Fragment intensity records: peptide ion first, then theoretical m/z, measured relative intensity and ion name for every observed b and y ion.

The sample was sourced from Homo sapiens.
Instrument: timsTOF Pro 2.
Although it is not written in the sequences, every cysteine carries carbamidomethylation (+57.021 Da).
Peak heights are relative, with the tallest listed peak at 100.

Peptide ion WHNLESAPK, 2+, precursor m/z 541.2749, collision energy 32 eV
244.1656 : 100.0 y2,
315.2027 : 75.0 y3,
324.1455 : 63.3 b2,
402.2347 : 65.0 y4,
438.1884 : 78.3 b3,
531.2773 : 38.3 y5,
551.2725 : 43.3 b4,
644.3614 : 38.3 y6,
680.3151 : 76.7 b5,
758.4043 : 58.3 y7,
895.4632 : 56.7 y8

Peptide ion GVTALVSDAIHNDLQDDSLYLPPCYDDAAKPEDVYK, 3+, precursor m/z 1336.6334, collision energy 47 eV
258.1448 : 74.1 b3,
442.2660 : 79.6 b5,
750.3668 : 51.9 y6,
878.4618 : 57.4 y7,
884.3984 : 100.0 y15 2+,
940.9404 : 70.4 y16 2+,
1169.5817 : 50.0 b22 2+

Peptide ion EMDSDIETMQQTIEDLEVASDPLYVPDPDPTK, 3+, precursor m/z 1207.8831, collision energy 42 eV
345.2133 : 22.7 y3,
376.1173 : 6.3 b3,
460.2402 : 7.3 y4,
557.2930 : 19.2 y5,
578.1763 : 18.0 b5,
621.3243 : 28.4 y11 2+,
672.3199 : 23.0 y6,
691.2603 : 19.9 b6,
757.8723 : 17.0 y14 2+,
769.3727 : 100.0 y7,
807.4065 : 21.8 y15 2+,
820.3029 : 15.1 b7,
868.4411 : 28.4 y8,
871.9278 : 13.9 y16 2+,
921.3506 : 16.7 b8,
1031.5044 : 6.6 y9,
1052.3911 : 3.8 b9,
1157.5704 : 19.9 y21 2+,
1180.4497 : 7.9 b10,
1241.6412 : 7.6 y11,
1285.6290 : 3.2 y23 2+,
1308.5083 : 3.2 b11,
1401.6731 : 6.9 y25 2+,
1409.5559 : 3.5 b12,
1443.7002 : 7.6 y13,
1514.7373 : 10.4 y14

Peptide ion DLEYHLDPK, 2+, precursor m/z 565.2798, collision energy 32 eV
244.1656 : 70.7 y2,
358.1609 : 55.2 b3,
359.1925 : 41.4 y3,
472.2766 : 77.6 y4,
521.2242 : 62.1 b4,
609.3355 : 20.7 y5,
658.2831 : 77.6 b5,
771.3672 : 41.4 b6,
772.3988 : 41.4 y6,
886.3941 : 100.0 b7

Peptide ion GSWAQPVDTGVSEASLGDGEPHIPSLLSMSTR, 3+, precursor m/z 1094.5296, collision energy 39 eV
331.1401 : 45.8 b3,
402.1772 : 29.2 b4,
530.2358 : 63.9 b5,
627.2885 : 31.9 b6,
726.3569 : 36.1 b7,
991.5241 : 30.6 y9,
1089.4904 : 56.9 b22 2+,
1098.5215 : 73.6 b11,
1376.6765 : 100.0 y27 2+

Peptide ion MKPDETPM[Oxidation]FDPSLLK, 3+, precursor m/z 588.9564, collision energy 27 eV
260.1427 : 20.0 b2,
336.7000 : 47.6 y6 2+,
400.1864 : 38.6 b7 2+,
460.3130 : 25.5 y4,
473.7041 : 37.2 b8 2+,
483.7519 : 49.7 y8 2+,
532.2783 : 100.0 y9 2+,
547.2383 : 37.2 b9 2+,
557.3657 : 60.7 y5,
582.8021 : 34.5 y10 2+,
601.2650 : 20.0 b5,
604.7518 : 37.9 b10 2+,
672.3926 : 45.5 y6,
702.3127 : 42.1 b6,
753.3632 : 40.7 y13 2+,
817.4107 : 15.2 y14 2+,
819.4611 : 20.0 y7,
946.4009 : 23.4 b8,
966.4965 : 33.8 y8,
1063.5492 : 15.2 y9

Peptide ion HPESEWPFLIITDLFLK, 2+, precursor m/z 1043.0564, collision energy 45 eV
235.1190 : 54.0 b2,
260.1969 : 100.0 y2,
407.2653 : 82.0 y3,
736.4240 : 56.0 y6,
766.3155 : 46.0 b6

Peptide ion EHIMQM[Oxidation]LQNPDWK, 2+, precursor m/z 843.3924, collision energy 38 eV
267.1088 : 98.4 b2,
333.1921 : 71.9 y2,
380.1928 : 43.8 b3,
448.2191 : 45.3 y3,
511.2333 : 15.6 b4,
545.2719 : 71.9 y4,
639.2919 : 45.3 b5,
659.3148 : 21.9 y5,
786.3273 : 35.9 b6,
787.3734 : 100.0 y6,
899.4114 : 17.2 b7,
1047.4928 : 18.8 y8,
1175.5514 : 48.4 y9,
1353.5925 : 15.6 b11,
1419.6759 : 62.5 y11

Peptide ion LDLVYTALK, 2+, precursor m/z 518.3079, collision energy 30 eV
229.1183 : 100.0 b2,
342.2024 : 38.7 b3,
432.2816 : 19.4 y4,
441.2708 : 38.7 b4,
595.3450 : 85.5 y5,
694.4134 : 66.1 y6,
807.4975 : 64.5 y7,
922.5244 : 17.7 y8

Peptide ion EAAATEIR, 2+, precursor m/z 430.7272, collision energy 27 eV
272.1241 : 22.3 b3,
288.2030 : 10.0 y2,
417.2456 : 22.7 y3,
444.2089 : 19.5 b5,
518.2933 : 22.3 y4,
589.3304 : 100.0 y5,
660.3675 : 61.8 y6,
731.4046 : 5.5 y7

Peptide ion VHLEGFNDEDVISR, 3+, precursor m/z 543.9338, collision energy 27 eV
237.1346 : 45.6 b2,
262.1510 : 42.0 y2,
342.1792 : 28.7 b6 2+,
350.2187 : 30.2 b3,
375.2350 : 30.2 y3,
456.7141 : 20.5 b8 2+,
474.3035 : 33.8 y4,
479.2613 : 28.2 b4,
536.2827 : 10.8 b5,
578.7489 : 25.6 b10 2+,
589.3304 : 100.0 y5,
683.3511 : 18.5 b6,
718.3730 : 17.4 y6,
728.3412 : 7.2 b13 2+,
797.3940 : 12.8 b7,
833.4000 : 10.8 y7,
912.4210 : 14.4 b8,
1156.4906 : 26.7 b10